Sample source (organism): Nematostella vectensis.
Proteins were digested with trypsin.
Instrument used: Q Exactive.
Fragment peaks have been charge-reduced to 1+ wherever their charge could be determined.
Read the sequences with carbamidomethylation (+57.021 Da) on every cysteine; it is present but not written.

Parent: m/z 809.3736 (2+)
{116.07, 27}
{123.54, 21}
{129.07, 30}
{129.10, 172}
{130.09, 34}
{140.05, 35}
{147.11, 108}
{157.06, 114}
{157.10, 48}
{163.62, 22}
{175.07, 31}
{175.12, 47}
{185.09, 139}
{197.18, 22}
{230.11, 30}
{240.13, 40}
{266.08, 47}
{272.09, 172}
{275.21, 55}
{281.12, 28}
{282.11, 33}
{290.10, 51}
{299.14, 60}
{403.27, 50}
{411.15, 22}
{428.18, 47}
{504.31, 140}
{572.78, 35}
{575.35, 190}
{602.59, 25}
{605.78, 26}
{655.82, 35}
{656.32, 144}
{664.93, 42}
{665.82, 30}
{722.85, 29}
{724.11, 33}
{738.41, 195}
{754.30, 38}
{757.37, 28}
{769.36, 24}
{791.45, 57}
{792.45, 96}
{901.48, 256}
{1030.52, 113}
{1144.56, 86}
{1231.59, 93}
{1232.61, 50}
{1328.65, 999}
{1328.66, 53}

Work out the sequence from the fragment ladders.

The neutral mass calculated from the precursor m/z 809.3736 and charge 2+ is 1616.733 Da.

Stepping through the y ions from the C-terminus, beginning from water plus a proton (19.018):
y1 147.11: +128.09 = K
y2 275.21: +128.10 = K
y3 403.27: +128.06 = Q
y4 504.31: +101.04 = T
y5 575.35: +71.04 = A
y6 738.41: +163.06 = Y
y7 901.48: +163.07 = Y
y8 1030.52: +129.04 = E
y9 1144.56: +114.04 = N
y10 1231.59: +87.03 = S
y11 1328.65: +97.06 = P
The last y ion falls 289.09 short of MH+, which corresponds to a mass that would fit C(+57.02) + E

Reading from the N-terminal end, the b series starts at a proton (1.007):
b2 175.07: +174.06 = possibly S + S
b3 290.10: +115.03 = D

So far the sequence reads {174.06}DPSNEYYATQKK, with masses in place of the unread parts.

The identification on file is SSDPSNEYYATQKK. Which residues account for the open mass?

SS weighs 174.064, for the gap of 174.06.
Whole peptide: calculated 1616.732 Da, measured 1616.733.

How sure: secure
Peak identities: 147.11 y1, 275.21 y2, 403.27 y3, 504.31 y4, 575.35 y5, 738.41 y6, 901.48 y7, 1030.52 y8, 1144.56 y9, 572.78 y9^2+, 1231.59 y10, 1328.65 y11, 175.07 b2, 290.10 b3, 129.10 y1-H2O, 130.09 y1-NH3, 655.82 y11-H2O^2+, 656.32 y11-NH3^2+, 157.06 b2-H2O, 272.09 b3-H2O, 157.10 PS-CO internal, 185.09 PS internal, 230.11 TQ internal, 281.12 PSN-H2O internal, 299.14 PSN internal, 428.18 PSNE internal, 754.30 PSNEYY internal